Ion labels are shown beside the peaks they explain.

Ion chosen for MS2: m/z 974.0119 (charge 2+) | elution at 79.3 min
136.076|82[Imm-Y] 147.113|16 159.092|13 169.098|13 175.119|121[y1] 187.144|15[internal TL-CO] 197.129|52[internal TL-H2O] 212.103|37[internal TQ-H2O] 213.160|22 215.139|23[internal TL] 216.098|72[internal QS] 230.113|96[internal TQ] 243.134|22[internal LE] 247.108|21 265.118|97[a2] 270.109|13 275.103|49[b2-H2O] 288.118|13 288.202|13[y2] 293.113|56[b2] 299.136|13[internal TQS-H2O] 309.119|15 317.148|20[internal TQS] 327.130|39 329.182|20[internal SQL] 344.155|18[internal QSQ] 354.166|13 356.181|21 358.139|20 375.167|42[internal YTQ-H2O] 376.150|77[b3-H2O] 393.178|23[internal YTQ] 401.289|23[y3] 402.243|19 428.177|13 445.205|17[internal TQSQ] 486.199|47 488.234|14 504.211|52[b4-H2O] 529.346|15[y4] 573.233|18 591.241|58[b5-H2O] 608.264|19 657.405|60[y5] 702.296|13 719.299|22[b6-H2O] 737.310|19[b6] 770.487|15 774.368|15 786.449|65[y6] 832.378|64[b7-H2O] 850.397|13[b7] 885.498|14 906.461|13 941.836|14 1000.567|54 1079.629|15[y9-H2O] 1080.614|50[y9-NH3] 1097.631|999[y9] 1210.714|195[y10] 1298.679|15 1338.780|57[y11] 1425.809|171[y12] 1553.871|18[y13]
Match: EYTQSQLPTLEQQLLR
Probability: 99%
Next best: n/a
Formula: C85H139N23O29 | Bonds covered: 12 of 15 | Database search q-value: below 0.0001 | From protein: Dipeptidyl-peptidase (MXAN_0870, Q1DDZ2) | Residues: 406-421 | Species: Myxococcus xanthus

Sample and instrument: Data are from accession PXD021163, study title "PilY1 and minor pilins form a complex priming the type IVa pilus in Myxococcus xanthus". The sample was taken from Myxococcus xanthus DK 1622. Sample details: strain: DK1622 derivative. Digested with trypsin. Analysis was carried out on Q Exactive.